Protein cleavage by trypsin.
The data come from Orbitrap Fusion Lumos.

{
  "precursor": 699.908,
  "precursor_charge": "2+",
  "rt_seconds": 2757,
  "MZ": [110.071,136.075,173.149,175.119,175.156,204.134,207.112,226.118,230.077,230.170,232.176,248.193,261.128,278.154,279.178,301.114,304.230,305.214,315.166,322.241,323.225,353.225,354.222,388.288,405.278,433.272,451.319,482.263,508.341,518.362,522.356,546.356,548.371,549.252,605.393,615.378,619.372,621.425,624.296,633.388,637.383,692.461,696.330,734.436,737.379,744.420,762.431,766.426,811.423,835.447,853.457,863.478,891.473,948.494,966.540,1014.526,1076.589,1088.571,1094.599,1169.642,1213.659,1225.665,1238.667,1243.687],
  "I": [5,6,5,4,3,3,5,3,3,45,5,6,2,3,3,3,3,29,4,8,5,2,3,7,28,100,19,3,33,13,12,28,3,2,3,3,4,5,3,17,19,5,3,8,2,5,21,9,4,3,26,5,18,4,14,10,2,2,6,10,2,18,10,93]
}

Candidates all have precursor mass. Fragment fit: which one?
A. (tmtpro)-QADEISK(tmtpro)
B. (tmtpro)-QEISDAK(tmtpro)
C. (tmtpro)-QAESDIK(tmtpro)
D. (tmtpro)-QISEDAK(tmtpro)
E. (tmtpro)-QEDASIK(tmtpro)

D - (tmtpro)-QISEDAK(tmtpro).

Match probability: 99%
Peaks accounted for: b1 433.27; cleaved tag 305.21; a1 405.28; b2 546.36; y5 853.46; b4 762.43; y3 637.38; y1 451.32; b3 633.39; y6 966.54; a2 518.36; y2 522.36; y4 766.43; a4 734.44; b4-H2O 744.42; b6 948.49; y3-H2O 619.37; y5-H2O 835.45; a3 605.39; b3-H2O 615.38